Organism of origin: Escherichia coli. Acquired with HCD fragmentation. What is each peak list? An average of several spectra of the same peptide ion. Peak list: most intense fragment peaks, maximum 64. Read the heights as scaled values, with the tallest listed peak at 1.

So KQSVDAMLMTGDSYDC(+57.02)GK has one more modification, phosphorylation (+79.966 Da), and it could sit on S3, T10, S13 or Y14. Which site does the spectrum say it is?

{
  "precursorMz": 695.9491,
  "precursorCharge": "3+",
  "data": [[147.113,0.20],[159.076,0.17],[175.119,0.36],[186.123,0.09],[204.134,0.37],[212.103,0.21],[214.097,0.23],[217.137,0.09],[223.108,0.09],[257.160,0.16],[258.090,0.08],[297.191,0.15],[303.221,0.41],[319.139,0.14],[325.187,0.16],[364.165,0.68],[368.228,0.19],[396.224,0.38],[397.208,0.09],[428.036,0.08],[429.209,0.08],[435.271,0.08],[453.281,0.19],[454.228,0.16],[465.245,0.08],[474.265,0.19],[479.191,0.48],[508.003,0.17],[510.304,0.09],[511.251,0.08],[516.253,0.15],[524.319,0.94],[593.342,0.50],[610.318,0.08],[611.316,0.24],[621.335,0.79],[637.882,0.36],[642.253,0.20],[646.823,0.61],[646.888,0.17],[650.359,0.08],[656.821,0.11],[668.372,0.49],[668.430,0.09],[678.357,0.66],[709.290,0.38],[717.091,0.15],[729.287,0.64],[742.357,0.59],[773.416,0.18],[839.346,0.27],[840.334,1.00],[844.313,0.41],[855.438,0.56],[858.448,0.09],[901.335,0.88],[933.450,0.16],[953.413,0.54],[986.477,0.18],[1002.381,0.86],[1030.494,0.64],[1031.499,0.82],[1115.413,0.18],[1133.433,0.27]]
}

The site of modification is S3; the peptide is KQS(+79.97)VDAMLMTGDSYDC(+57.02)GK. Placement on S3 fits b(7) at 840.334, b(8) at 953.413 and y(9) at 1002.381; placement on T10 does not. With the modification on S3 there is a fit to b(7) at 840.334, y(8) at 901.335 and y(9) at 1002.381; with it on S13 there is not. Fits S3, not Y14: b(7) at 840.334, y(8) at 901.335 and y(9) at 1002.381.

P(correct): 99%
Ion assignments: y(1) at 147.113 | TG internal at 159.076 | y(2)-18 at 186.123 | y(2) at 204.134 | b(2) at 257.160 | y(3) at 364.165 | y(4) at 479.191 | b(6)-98 at 611.316 | y(5) at 642.253 | b(6) at 709.290 | y(6) at 729.287 | b(7)-98 at 742.357 | b(7) at 840.334 | y(7) at 844.313 | b(8)-98 at 855.438 | y(8) at 901.335 | b(8) at 953.413 | b(9)-98 at 986.477 | y(9) at 1002.381 | y(10)-18 at 1115.413 | y(10) at 1133.433